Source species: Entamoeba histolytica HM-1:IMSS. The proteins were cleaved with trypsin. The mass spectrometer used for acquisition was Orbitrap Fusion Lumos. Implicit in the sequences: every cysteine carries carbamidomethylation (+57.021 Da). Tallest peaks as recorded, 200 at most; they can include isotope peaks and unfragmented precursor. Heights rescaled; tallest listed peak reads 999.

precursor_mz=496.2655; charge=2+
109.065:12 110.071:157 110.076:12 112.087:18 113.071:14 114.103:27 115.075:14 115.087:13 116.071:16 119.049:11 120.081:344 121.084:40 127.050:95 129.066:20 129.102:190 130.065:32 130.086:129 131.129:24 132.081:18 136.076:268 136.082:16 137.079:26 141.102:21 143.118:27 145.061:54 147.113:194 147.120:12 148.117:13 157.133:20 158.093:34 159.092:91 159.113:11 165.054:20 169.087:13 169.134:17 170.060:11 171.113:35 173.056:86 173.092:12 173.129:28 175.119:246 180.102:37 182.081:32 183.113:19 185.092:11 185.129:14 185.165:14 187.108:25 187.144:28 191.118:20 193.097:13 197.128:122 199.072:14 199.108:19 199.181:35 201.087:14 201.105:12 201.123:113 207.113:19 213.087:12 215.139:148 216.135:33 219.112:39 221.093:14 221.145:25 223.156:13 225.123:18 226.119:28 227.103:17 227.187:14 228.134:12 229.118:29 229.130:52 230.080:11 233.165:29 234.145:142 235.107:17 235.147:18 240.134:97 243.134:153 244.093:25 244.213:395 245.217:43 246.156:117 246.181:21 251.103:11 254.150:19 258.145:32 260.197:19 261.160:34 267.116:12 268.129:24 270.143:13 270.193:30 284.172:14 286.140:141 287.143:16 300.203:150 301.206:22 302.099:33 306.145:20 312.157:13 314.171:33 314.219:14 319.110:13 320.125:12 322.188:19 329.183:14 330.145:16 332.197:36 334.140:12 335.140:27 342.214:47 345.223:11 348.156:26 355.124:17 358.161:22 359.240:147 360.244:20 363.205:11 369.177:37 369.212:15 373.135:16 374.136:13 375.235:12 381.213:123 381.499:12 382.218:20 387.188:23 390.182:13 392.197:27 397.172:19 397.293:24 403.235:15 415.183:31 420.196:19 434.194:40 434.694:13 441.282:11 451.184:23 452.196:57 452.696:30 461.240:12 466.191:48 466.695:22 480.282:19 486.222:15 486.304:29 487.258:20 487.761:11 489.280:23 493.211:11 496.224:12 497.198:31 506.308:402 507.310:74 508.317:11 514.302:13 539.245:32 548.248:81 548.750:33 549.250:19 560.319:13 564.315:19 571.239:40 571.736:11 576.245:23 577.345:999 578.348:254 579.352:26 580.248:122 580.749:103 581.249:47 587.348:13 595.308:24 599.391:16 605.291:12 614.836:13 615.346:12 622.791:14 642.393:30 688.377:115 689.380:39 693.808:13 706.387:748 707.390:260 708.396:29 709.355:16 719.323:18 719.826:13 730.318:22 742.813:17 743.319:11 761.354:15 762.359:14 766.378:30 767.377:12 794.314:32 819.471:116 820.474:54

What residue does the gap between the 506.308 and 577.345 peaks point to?
Delta = 71.037; match: alanine (A) (residue mass 71.037).

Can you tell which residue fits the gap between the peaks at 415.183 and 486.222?
The gap equals 71.039 and corresponds to alanine (A), which has a residue mass of 71.037.

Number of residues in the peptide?
9 residues long.

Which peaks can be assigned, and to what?
175.119 -> y1 +R, 246.156 -> y2 +A, 359.240 -> y3 +L, 506.308 -> y4 +F, 577.345 -> y5 +A, 706.387 -> y6 +E, 819.471 -> y7 +L, 173.056 -> b2 +GD, 286.140 -> b3 +L, 415.183 -> b4 +E, 486.222 -> b5 +A, 158.093 -> y1-NH3, 229.130 -> y2-NH3, 342.214 -> y3-NH3, 489.280 -> y4-NH3, 560.319 -> y5-NH3, 688.377 -> y6-H2O, 268.129 -> b3-H2O, 397.172 -> b4-H2O, 145.061 -> a2, 258.145 -> a3, 387.188 -> a4, 487.258 -> parent-H2O^2+, 157.133 -> internal-LA-CO, 173.092 -> internal-EA-CO, 185.129 -> internal-LA, 191.118 -> internal-AF-CO, 201.087 -> internal-EA, 201.123 -> internal-DL-CO, 215.139 -> internal-LE-CO, 219.112 -> internal-AF, 225.123 -> internal-LE-H2O, 229.118 -> internal-DL, 233.165 -> internal-FL-CO, 243.134 -> internal-LE, 261.160 -> internal-FL, 314.171 -> internal-LEA, 330.145 -> internal-EAF-H2O, 332.197 -> internal-AFL, 348.156 -> internal-EAF, 358.161 -> internal-DLE, 403.235 -> internal-AFLA, 461.240 -> internal-LEAF, 112.087 -> immonium R-NH3, 120.081 -> immonium F, 121.084 -> immonium F M+1, 287.143 -> b3 M+1, 360.244 -> y3 M+1, 487.761 -> parent-H2O^2+ M+1, 507.310 -> y4 M+1, 508.317 -> y4 M+2, 578.348 -> y5 M+1, 579.352 -> y5 M+2, 689.380 -> y6-H2O M+1, 707.390 -> y6 M+1, 708.396 -> y6 M+2, 820.474 -> y7 M+1

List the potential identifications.
GDLEAFLAR, probability 99%